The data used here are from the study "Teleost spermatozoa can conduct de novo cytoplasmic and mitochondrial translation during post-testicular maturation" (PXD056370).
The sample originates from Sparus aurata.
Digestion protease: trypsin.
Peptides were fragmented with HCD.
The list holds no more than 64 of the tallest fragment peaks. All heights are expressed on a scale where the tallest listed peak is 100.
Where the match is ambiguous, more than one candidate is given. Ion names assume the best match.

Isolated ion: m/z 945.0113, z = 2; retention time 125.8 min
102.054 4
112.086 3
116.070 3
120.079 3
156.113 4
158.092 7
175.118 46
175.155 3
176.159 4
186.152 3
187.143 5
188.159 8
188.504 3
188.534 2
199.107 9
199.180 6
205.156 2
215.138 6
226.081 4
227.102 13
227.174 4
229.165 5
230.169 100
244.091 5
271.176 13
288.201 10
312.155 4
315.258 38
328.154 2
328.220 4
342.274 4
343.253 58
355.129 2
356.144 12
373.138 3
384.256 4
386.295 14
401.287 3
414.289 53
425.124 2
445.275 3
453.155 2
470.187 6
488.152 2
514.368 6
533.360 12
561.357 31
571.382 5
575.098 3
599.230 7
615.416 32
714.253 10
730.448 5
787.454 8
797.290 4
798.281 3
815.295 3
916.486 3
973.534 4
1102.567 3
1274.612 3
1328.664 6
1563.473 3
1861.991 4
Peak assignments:
175.118 y1
288.201 y2
401.287 y3
514.368 y4
615.416 y5
730.448 y6
973.534 y8
1102.567 y9
1328.664 y11
343.253 b1
414.289 b2
561.357 b3
787.454 b5
916.486 b6
1274.612 b9
158.092 y1-NH3
271.176 y2-NH3
384.256 y3-NH3
315.258 a1
386.295 a2
533.360 a3
187.143 internal TL-CO
199.107 internal PE-CO
199.180 internal LL-CO
215.138 internal TL
226.081 internal EN-H2O
227.102 internal PE
227.174 internal LL
244.091 internal EN
328.220 internal TLL
355.129 internal EEN-H2O
356.144 internal PEE
373.138 internal EEN
470.187 internal PEEN
599.230 internal PEENE
714.253 internal PEENED
102.054 immonium E
112.086 immonium R-NH3
120.079 immonium F
230.169 intact tag
Peptide call: [TMT6plex]-LAFPEENEDTLLLR
How sure: 99%
Modifications: a TMT 6/10/11-plex tag on the N-terminus
Formula: C82[13C]4H138N19[15N]O27
Precursor error: -3.4 ppm
Matched intensity: 88%
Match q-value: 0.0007
Species: Sparus aurata